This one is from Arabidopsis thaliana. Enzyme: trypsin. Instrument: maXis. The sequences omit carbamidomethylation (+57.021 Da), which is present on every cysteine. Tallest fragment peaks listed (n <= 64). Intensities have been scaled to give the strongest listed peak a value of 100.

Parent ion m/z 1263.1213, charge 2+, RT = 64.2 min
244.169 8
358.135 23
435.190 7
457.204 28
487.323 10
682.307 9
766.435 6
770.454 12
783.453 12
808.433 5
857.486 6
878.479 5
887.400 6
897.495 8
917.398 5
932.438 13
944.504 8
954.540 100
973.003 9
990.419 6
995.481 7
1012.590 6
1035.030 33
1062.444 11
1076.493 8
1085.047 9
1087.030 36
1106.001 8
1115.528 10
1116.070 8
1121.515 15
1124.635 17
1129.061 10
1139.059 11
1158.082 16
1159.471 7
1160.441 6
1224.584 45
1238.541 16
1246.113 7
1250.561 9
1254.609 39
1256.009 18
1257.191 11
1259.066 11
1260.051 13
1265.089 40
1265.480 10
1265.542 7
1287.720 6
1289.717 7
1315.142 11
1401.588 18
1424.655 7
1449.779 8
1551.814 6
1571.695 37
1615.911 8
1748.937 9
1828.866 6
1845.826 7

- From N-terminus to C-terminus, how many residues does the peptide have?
  A total of 21 residues.

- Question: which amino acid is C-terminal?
  Lysine (K)

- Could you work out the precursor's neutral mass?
  M = (m/z − 1.00728) × 2 = 2524.228 Da.

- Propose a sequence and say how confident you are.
  1. NQDVPQEYTYYGIPSPWLQVK (almost certain)

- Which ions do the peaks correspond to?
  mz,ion
954.540,y8
1254.609,precursor-NH3²⁺
1571.695,b13
1035.030,y17²⁺
457.204,b4
358.135,b3
1401.588,b11
1124.635,y10
1238.541,b10
770.454,y6
487.323,y4
682.307,b6
1287.720,y11
857.486,y7
1551.814,y13

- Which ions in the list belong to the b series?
  b3, b4, b6, b10, b11 and b13.

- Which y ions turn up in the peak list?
  y4, y6, y7, y8, y10, y11, y13 and y17.

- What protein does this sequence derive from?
  AP-2 complex subunit alpha-1 (ALPHA-ADR, Q8LPL6), residues 233 to 253 (shared; other genes: 8).